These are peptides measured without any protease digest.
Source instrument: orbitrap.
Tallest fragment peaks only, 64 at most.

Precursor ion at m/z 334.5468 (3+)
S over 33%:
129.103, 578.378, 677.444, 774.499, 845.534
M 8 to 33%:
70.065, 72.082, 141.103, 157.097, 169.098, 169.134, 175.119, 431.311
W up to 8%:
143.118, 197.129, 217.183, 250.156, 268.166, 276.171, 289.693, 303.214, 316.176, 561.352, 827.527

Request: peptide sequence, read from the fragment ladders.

Precursor: m/z 334.5468; charge: 3+; neutral mass: 1000.619 Da.

y series read C-terminus first; origin at water plus a proton (19.018):
y1 175.119: +156.101 = R
y2 303.214: +128.095 = K
y3 431.311: +128.097 = K
y4 578.378: +147.067 = F
y5 677.444: +99.066 = V
y6 774.499: +97.055 = P
y7 845.534: +71.035 = A
Difference between MH+ and the last y ion: 156.09 = a mass that would fit R, or G + V

Reading, N- to C-terminus: [156.09]APVFKKR (unresolved stretches are given as masses).

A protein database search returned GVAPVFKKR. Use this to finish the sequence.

- GV: calculated 156.090, observed 156.09
Whole peptide: calculated 1000.618 Da, measured 1000.619.

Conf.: confident
Fragment assignments: 70.065 [imm. P]; 72.082 [imm. V]; 129.103 [a(2)]; 141.103 [internal AP-CO]; 157.097 [b(2)]; 169.098 [internal AP]; 169.134 [internal PV-CO]; 175.119 [y(1)]; 197.129 [internal PV]; 268.166 [internal VAP]; 276.171 [internal FK]; 289.693 [y(4)++]; 303.214 [y(2)]; 431.311 [y(3)]; 561.352 [y(4)-NH3]; 578.378 [y(4)]; 677.444 [y(5)]; 774.499 [y(6)]; 845.534 [y(7)]